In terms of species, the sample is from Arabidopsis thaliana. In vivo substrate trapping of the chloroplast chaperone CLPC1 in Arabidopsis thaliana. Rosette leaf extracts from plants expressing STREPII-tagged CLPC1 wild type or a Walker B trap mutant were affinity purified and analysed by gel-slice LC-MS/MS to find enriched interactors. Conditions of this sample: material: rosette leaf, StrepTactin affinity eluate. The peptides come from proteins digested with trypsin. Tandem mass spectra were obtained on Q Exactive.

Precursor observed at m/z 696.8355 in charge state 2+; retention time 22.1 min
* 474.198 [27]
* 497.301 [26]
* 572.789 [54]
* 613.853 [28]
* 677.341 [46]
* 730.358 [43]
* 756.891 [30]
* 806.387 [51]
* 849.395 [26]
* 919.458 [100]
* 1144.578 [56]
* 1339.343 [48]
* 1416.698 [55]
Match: M[+15.9949]TPQIEGAPNYR [very likely, 90%]
Precursor error: +4.4 ppm; Explained intensity: 56%; Measured neutral mass: 1391.656 Da; Order taken from the database: M1-T2, P3-Q4, G7-R12
Ions assigned: 677.341 = y6, 806.387 = y7 +E, 919.458 = y8 +I, 1144.578 = y10 +PQ, 572.789 = y10++, 474.198 = b4